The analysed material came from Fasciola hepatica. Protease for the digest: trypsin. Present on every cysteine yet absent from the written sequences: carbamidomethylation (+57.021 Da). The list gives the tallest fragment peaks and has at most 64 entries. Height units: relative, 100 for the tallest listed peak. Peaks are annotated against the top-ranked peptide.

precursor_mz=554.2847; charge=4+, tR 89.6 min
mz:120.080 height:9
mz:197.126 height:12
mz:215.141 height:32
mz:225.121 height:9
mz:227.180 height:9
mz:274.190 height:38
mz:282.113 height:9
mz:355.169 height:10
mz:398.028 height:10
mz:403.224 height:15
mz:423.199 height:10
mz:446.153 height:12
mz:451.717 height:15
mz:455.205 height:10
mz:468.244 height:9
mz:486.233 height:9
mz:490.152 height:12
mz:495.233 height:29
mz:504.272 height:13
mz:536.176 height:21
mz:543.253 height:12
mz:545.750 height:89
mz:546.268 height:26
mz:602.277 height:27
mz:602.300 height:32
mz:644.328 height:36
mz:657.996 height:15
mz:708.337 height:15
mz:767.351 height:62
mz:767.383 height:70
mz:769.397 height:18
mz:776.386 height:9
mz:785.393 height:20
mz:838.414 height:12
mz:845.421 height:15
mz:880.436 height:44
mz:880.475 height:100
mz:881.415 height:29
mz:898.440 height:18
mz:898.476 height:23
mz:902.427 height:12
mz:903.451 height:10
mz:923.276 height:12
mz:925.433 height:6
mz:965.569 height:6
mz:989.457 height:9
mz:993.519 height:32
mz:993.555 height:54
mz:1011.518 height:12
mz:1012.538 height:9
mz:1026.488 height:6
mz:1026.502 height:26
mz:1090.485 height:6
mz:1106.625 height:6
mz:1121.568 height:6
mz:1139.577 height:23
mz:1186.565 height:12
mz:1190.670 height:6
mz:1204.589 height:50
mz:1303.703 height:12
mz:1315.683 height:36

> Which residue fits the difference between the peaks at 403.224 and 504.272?
Observed 101.048, residue mass 101.048, matched to threonine (T).

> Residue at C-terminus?
Arginine, symbol R.

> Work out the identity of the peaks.
y2 +VR	274.190
y3 +E	403.224
y4 +T	504.272
y6 +GM(ox)	708.337
y7²⁺ +H	423.199
y8 +G	902.427
y8²⁺	451.717
y9 +S	989.457
y9²⁺	495.233
y10 +T	1090.485
y10²⁺	545.750
y11²⁺ +L	602.300
y18³⁺	657.996
b7	785.393
b8 +I	898.476
y9-H2O²⁺	486.233
y10-CH4SO	1026.502
y11-NH3	1186.565
b2-H2O	225.121
b7-H2O	767.383
b8-H2O	880.436
b9-H2O	993.519
b10-H2O	1106.625
b19-H2O²⁺	1011.518
a2	215.141
internal-II	227.180

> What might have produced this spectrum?
ELGDRVDIILTSGHGM(ox)TEVR
P(correct): 0.99

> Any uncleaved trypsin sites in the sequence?
Count: 1. Location: after R5.